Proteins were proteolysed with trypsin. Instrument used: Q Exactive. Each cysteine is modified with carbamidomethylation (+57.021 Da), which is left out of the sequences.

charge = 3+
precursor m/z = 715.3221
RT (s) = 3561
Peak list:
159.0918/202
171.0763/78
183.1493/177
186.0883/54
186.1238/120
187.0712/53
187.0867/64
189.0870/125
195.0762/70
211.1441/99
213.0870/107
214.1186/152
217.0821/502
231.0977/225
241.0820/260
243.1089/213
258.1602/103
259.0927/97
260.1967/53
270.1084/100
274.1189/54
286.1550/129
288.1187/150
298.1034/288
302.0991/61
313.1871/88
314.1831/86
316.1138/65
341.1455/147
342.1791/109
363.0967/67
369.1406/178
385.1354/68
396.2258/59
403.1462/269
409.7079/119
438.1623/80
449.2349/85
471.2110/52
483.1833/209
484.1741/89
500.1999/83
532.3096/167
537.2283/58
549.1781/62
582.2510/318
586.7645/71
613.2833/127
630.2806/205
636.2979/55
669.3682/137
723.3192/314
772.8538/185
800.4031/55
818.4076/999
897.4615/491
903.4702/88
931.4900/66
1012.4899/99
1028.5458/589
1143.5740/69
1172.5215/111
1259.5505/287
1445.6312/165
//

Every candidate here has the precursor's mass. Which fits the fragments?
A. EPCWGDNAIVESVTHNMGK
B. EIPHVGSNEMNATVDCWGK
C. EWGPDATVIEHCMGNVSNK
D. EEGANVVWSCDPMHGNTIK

Option: D; peptide: EEGANVVWSCDPMHGNTIK.

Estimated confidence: 0.99
Matched peaks: 260.1967 -> y2 | 532.3096 -> y5 | 669.3682 -> y6 | 800.4031 -> y7 | 897.4615 -> y8 | 449.2349 -> y8 2+ | 1012.4899 -> y9 | 1172.5215 -> y10 | 586.7645 -> y10 2+ | 1259.5505 -> y11 | 630.2806 -> y11 2+ | 1445.6312 -> y12 | 723.3192 -> y12 2+ | 772.8538 -> y13 2+ | 259.0927 -> b2 | 316.1138 -> b3 | 241.0820 -> b2-H2O | 298.1034 -> b3-H2O | 369.1406 -> b4-H2O | 483.1833 -> b5-H2O | 582.2510 -> b6-H2O | 231.0977 -> a2 | 288.1187 -> a3 | 186.0883 -> internal AN | 186.1238 -> internal NV-CO | 187.0712 -> internal EG | 213.0870 -> internal DP | 214.1186 -> internal NV | 243.1089 -> internal GAN | 258.1602 -> internal VW-CO | 274.1189 -> internal WS | 286.1550 -> internal VW | 313.1871 -> internal NVV | 342.1791 -> internal GANV | 363.0967 -> internal SCD | 537.2283 -> internal PMHGN | 549.1781 -> internal WSCD | 159.0918 -> Imm-W
Another precursor seems to contribute: TDADPLPGSMEGLK (2+, m/z 715.85): 217.0821 -> b2 | 403.1462 -> b4 | 500.1999 -> b5 | 613.2833 -> b6 | 818.4076 -> y8 | 931.4900 -> y9 | 1028.5458 -> y10 | 1143.5740 -> y11